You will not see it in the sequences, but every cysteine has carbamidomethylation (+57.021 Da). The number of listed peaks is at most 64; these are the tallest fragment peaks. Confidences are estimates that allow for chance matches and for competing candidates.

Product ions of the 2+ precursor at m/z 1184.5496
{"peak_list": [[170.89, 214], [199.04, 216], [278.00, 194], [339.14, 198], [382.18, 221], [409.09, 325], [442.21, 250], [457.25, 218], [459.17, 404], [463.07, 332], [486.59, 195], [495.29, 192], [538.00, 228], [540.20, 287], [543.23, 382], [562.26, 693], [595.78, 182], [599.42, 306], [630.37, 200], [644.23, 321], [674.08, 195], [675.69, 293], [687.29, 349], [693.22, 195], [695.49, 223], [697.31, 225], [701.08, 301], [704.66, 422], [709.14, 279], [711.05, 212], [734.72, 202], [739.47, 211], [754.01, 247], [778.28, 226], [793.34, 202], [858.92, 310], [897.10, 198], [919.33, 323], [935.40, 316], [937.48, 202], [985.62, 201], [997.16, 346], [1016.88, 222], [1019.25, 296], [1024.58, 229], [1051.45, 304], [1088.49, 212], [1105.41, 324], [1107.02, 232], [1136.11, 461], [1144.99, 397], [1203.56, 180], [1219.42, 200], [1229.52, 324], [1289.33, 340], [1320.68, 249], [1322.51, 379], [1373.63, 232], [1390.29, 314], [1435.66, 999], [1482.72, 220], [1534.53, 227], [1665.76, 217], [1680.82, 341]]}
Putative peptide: EVESEIFVDTNSNINDVNSSR (probable, 90%)
Formula: C97H154N28O41; Calculated mass: 2367.0826 Da; Share of listed intensity explained: 20%; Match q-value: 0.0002; From protein: Chaperone protein DnaK (dnaK, Q114R4); Precursor neutral mass: 2367.085 Da; Residues whose order the peaks leave open: E1-I6, S12-D16, N18-R21
Ions assigned: 463.07 y4, 562.26 y5, 687.29 b6, 1088.49 y10-NH3, 1105.41 y10, 1219.42 y11, 1320.68 y12, 1435.66 y13, 1534.53 y14

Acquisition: Sample organism: Trichodesmium erythraeum IMS101. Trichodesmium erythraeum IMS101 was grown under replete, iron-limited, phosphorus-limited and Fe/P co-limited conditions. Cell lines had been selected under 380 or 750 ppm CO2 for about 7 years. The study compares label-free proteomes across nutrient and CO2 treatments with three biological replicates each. Recorded for this sample: strain: IMS101. Peptides were produced with trypsin as the protease. Instrument = Orbitrap Fusion. The fragment scans are low resolution (about ±0.5 m/z).